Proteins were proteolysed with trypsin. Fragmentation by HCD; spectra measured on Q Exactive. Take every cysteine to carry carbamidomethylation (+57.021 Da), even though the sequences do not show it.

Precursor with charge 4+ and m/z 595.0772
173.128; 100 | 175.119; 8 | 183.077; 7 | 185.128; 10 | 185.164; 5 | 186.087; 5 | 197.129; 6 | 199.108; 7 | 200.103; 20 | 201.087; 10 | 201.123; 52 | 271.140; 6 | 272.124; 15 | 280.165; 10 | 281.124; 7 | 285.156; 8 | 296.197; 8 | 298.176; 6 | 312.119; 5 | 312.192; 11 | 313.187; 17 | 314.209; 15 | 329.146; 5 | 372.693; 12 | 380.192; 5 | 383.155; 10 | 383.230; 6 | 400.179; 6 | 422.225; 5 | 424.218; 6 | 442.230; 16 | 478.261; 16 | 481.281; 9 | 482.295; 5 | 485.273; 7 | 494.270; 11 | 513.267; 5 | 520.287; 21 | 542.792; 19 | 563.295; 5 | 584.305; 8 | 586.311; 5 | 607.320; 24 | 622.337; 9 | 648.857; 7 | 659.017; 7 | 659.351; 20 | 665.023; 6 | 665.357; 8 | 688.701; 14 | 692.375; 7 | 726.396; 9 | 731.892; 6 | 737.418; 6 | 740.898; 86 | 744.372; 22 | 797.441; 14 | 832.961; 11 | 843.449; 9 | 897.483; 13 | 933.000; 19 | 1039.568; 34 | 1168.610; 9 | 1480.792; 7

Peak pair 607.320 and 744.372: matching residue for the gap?
The peaks are 137.052 apart, matching histidine (H) with residue mass 137.059.

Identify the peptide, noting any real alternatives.
SLLAQAEALPSKEPVVHSFTPR 0.99

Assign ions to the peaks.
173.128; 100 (a2) | 175.119; 8 (y1) | 183.077; 7 (internal-AE-H2O) | 185.128; 10 (internal-LA) | 185.164; 5 (none) | 186.087; 5 (none) | 197.129; 6 (internal-PV) | 199.108; 7 (internal-TP) | 200.103; 20 (internal-AQ) | 201.087; 10 (internal-AE) | 201.123; 52 (b2) | 271.140; 6 (internal-AQA) | 272.124; 15 (internal-AEA) | 280.165; 10 (internal-LPS-H2O) | 281.124; 7 (none) | 285.156; 8 (none) | 296.197; 8 (b3-H2O) | 298.176; 6 (internal-LPS) | 312.119; 5 (none) | 312.192; 11 (none) | 313.187; 17 (internal-LAQ) | 314.209; 15 (b3) | 329.146; 5 (internal-QAE) | 372.693; 12 (y6++) | 380.192; 5 (none) | 383.155; 10 (none) | 383.230; 6 (none) | 400.179; 6 (none) | 422.225; 5 (y7++) | 424.218; 6 (none) | 442.230; 16 (internal-PSKE) | 478.261; 16 (none) | 481.281; 9 (none) | 482.295; 5 (none) | 485.273; 7 (none) | 494.270; 11 (y13+++) | 513.267; 5 (none) | 520.287; 21 (y4) | 542.792; 19 (none) | 563.295; 5 (none) | 584.305; 8 (none) | 586.311; 5 (none) | 607.320; 24 (y5) | 622.337; 9 (y17+++) | 648.857; 7 (y11++) | 659.017; 7 (none) | 659.351; 20 (none) | 665.023; 6 (y18+++) | 665.357; 8 (y18+++ 13C) | 688.701; 14 (y19+++) | 692.375; 7 (y12++) | 726.396; 9 (y20+++) | 731.892; 6 (y13-H2O++) | 737.418; 6 (none) | 740.898; 86 (y13++) | 744.372; 22 (y6) | 797.441; 14 (y14++) | 832.961; 11 (y15++) | 843.449; 9 (y7) | 897.483; 13 (y16++) | 933.000; 19 (y17++) | 1039.568; 34 (y9) | 1168.610; 9 (y10) | 1480.792; 7 (y13)